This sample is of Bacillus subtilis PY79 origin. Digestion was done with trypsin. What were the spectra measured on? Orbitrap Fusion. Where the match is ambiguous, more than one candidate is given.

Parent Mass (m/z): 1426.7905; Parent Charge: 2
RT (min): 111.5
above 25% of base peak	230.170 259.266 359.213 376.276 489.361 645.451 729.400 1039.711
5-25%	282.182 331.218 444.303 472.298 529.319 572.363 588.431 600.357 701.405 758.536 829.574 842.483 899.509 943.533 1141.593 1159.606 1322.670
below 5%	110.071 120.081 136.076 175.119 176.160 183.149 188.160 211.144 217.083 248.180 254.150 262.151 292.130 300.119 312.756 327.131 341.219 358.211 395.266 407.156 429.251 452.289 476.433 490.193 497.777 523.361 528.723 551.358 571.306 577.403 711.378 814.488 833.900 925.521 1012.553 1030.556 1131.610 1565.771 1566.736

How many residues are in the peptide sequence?
Peptide length = 22 residues.

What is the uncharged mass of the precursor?
Mass (neutral) 2851.566 Da, computed as (m/z − 1.00728) × 2.

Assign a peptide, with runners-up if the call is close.
(tmt)-ELGAELTSEYQDTFPLAIGVLK(tmt) - secure, 99%

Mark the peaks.
120.08 (immonium F), 136.08 (immonium Y), 183.15 (PL-CO internal), 211.14 (PL internal), 217.08 (SE internal), 230.17 (whole tag), 282.18 (PLA internal), 292.13 (YQ internal), 331.22 (a1), 341.22 (AIGV internal), 358.21 (FPL internal), 359.21 (b1), 376.28 (y1), 395.27 (PLAI internal), 407.16 (YQD internal), 429.25 (FPLA internal), 444.30 (a2), 452.29 (PLAIG internal), 472.30 (b2), 489.36 (y2), 529.32 (b3), 551.36 (PLAIGV internal), 572.36 (a4), 588.43 (y3), 600.36 (b4), 645.45 (y4), 701.41 (a5), 729.40 (b5), 758.54 (y5), 814.49 (a6), 829.57 (y6), 842.48 (b6), 925.52 (b7-H2O), 943.53 (b7), 1012.55 (b8-H2O), 1030.56 (b8), 1039.71 (y8), 1131.61 (a9), 1141.59 (b9-H2O), 1159.61 (b9), 1322.67 (b10), 1565.77 (b12)